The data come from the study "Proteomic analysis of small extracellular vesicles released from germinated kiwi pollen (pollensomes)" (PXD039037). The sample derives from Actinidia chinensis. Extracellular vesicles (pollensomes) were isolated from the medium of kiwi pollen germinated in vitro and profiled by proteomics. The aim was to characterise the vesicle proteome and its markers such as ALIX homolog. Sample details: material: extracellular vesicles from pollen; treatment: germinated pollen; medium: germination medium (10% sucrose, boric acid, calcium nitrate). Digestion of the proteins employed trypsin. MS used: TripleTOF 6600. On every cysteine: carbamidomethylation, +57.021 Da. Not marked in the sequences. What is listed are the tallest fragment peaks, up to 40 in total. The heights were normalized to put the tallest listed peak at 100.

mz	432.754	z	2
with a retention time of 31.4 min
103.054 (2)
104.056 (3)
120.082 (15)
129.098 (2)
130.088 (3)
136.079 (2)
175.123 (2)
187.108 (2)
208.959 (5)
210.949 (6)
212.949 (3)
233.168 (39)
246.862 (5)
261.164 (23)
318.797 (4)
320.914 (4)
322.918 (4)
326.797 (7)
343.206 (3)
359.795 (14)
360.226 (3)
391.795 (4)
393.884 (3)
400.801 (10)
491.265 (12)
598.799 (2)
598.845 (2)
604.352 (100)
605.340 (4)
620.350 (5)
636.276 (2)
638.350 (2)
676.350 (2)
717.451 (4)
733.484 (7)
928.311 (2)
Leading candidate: FILMVNK
Confidence: 0.95
Mods: none
Molecular formula: C41H69N9O9S
Explained intensity: 64%
Bond coverage: 4 of 6
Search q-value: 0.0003
Precursor neutral mass: 863.493 Da
Order not shown by the fragments: F1-I2, N6-K7
Peak annotations:
ion	m/z
F immonium	120.082
y1-NH3	130.088
a2	233.168
b2	261.164
y3	360.226
y4	491.265
b5	604.352